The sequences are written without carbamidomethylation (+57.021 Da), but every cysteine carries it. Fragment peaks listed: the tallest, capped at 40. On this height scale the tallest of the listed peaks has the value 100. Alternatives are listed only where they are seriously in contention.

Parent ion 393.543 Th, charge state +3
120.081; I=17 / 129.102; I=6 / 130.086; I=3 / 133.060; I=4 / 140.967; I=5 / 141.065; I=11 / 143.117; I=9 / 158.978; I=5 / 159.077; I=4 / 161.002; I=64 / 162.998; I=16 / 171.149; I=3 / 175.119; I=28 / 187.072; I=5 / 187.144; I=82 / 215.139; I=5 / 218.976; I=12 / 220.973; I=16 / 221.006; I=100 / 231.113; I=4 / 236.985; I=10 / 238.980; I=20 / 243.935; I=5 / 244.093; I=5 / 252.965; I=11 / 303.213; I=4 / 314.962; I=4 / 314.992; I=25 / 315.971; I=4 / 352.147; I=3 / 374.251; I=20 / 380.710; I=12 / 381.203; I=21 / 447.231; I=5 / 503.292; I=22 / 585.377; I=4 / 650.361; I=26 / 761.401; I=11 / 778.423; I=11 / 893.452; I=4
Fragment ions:
175.119 y1 +R
303.213 y2 +K
374.251 y3 +A
503.292 y4 +E
650.361 y5 +F
778.423 y6 +Q
893.452 y7 +D
447.231 y7^2+
215.139 b2 +TL
761.401 y6-NH3
380.710 y6-H2O^2+
381.203 y6-NH3^2+
187.144 a2
159.077 internal-AD-CO
187.072 internal-AD
244.093 internal-DQ
120.081 immonium F
Sequence: TLADQFEAKR
Chance of being right: 0.99
Next best: none found
Elemental formula: C51H83N15O17
Intensity explained: 45%
Backbone bonds with an ion: 8 of 9
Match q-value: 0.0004

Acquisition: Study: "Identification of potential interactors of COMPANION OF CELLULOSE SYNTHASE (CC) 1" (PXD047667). Organism of origin: Arabidopsis thaliana. Sample details: material: seedlings; time: 10 days growth; medium: liquid half-strength Murashige and Skoog with 1% sucrose; extract: microsomal fraction, anti-GFP immunoprecipitation. Proteolysis was carried out with trypsin. The mass spectrometer used was Q Exactive HF, with HCD as the fragmentation method.